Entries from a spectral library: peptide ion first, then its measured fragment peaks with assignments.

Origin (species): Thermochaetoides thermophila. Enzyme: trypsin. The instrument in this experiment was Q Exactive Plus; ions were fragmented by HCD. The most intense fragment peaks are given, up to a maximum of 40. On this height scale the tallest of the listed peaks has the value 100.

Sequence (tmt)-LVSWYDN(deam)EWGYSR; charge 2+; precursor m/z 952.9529
110.07 9
120.08 10
136.08 17 imm Y
159.09 15 imm W
173.47 37
175.12 16 y1
230.17 72 whole tag
245.12 6 y2-NH3
248.18 25
315.26 24 a1
343.25 53 b1
376.27 18
414.33 8 a2
442.32 32 b2
463.31 8
482.23 6 y4
529.35 24 b3
563.27 6
668.31 28 y5
687.44 10 a4
697.42 6 b4-H2O
715.44 13 b4
779.34 7 y6-H2O
797.36 100 y6
866.38 14
878.50 9 b5
894.37 9 y7-H2O
895.37 8
912.38 59 y7
943.94 9 prec-H2O²⁺
993.52 41 b6
1011.53 10
1027.41 8 y8
1108.55 41 b7
1190.48 12 y9
1237.59 18 b8
1376.55 7 y10
1463.58 18 y11
1562.65 11 y12
1748.77 6
Estimated confidence: 99%

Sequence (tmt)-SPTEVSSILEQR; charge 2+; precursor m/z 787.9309
173.47 15
175.12 16 y1
230.17 100 whole tag
248.18 32
289.21 15 a1
303.18 27 y2
315.26 10
317.20 40 b1
343.25 19
376.27 42
471.31 14
505.32 16
507.28 20
592.35 16
599.37 11
618.40 24
644.34 16 b4
656.39 9
683.39 12
707.38 15
743.41 9 b5
778.93 18 prec-H2O²⁺
804.46 12
832.45 10 y7
848.40 15
874.48 13
917.48 14 b7
931.52 14 y8
955.54 18
956.54 26
974.57 9
975.57 13
1030.56 12 b8
1258.66 50 y11
1272.69 12 b10
1345.69 11
1415.81 12
1416.82 24
1417.74 27
1419.79 14
Estimated confidence: 99%